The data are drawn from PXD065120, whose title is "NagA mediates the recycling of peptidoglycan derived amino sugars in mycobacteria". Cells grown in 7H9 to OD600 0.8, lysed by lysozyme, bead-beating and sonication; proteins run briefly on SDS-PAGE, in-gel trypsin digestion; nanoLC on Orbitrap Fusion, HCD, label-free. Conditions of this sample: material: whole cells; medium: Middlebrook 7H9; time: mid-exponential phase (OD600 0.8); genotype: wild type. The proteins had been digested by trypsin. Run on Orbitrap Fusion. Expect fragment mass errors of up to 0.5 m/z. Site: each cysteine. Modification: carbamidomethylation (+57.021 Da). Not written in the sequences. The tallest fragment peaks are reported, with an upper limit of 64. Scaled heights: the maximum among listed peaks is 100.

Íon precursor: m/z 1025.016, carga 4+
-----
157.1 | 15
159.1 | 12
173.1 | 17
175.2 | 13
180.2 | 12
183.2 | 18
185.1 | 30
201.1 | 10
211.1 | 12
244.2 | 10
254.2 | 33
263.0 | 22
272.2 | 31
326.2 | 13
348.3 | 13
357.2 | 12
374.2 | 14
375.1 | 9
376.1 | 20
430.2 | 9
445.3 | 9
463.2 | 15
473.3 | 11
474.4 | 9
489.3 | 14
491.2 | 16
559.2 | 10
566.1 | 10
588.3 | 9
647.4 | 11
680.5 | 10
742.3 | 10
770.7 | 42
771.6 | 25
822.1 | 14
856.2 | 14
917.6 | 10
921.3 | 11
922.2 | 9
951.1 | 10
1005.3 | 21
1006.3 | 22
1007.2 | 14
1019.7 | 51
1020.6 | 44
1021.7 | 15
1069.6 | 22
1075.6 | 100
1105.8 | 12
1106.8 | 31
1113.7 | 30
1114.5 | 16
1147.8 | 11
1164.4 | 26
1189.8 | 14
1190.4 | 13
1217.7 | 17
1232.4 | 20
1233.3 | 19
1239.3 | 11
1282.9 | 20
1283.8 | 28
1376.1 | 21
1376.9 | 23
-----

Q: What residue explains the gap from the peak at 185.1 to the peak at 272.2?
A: The residue mass of serine (S) is 87.0, which matches the gap of 87.1.

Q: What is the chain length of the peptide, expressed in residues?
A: 37 residues long.

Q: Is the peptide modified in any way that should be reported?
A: Yes. Mods: oxidation on M5.

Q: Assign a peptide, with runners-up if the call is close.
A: LASLM[+15.9949]DIDPIYVWTHDSIGLGEDGPTHQPIEHLAALR
Assignment confidence: confident, 99%

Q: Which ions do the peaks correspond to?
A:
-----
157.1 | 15 a2 or y1-H2O
159.1 | 12 imm W
173.1 | 17 n/a
175.2 | 13 y1
180.2 | 12 y3²⁺
183.2 | 18 n/a
185.1 | 30 b2
201.1 | 10 n/a
211.1 | 12 n/a
244.2 | 10 a3
254.2 | 33 b3-H2O
263.0 | 22 n/a
272.2 | 31 b3
326.2 | 13 n/a
348.3 | 13 n/a
357.2 | 12 a4
374.2 | 14 n/a
375.1 | 9 n/a
376.1 | 20 n/a
430.2 | 9 y4
445.3 | 9 n/a
463.2 | 15 n/a
473.3 | 11 n/a
474.4 | 9 n/a
489.3 | 14 n/a
491.2 | 16 n/a
559.2 | 10 n/a
566.1 | 10 n/a
588.3 | 9 n/a
647.4 | 11 b6
680.5 | 10 y6
742.3 | 10 y13²⁺ or b7-H2O
770.7 | 42 y14²⁺
771.6 | 25 n/a
822.1 | 14 n/a
856.2 | 14 n/a
917.6 | 10 y25³⁺
921.3 | 11 n/a
922.2 | 9 n/a
951.1 | 10 n/a
1005.3 | 21 n/a
1006.3 | 22 y19²⁺
1007.2 | 14 n/a
1019.7 | 51 y9
1020.6 | 44 n/a
1021.7 | 15 n/a
1069.6 | 22 n/a
1075.6 | 100 n/a
1105.8 | 12 n/a
1106.8 | 31 n/a
1113.7 | 30 n/a
1114.5 | 16 n/a
1147.8 | 11 y10
1164.4 | 26 n/a
1189.8 | 14 n/a
1190.4 | 13 n/a
1217.7 | 17 n/a
1232.4 | 20 y23²⁺ or y33-H2O³⁺
1233.3 | 19 n/a
1239.3 | 11 n/a
1282.9 | 20 y24²⁺
1283.8 | 28 n/a
1376.1 | 21 y25²⁺
1376.9 | 23 n/a
-----

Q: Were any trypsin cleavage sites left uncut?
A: None were missed.

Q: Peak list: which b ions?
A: b2, b3 and b6.

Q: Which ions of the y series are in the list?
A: y1, y3, y4, y6, y9, y10, y14, y19, y24 and y25.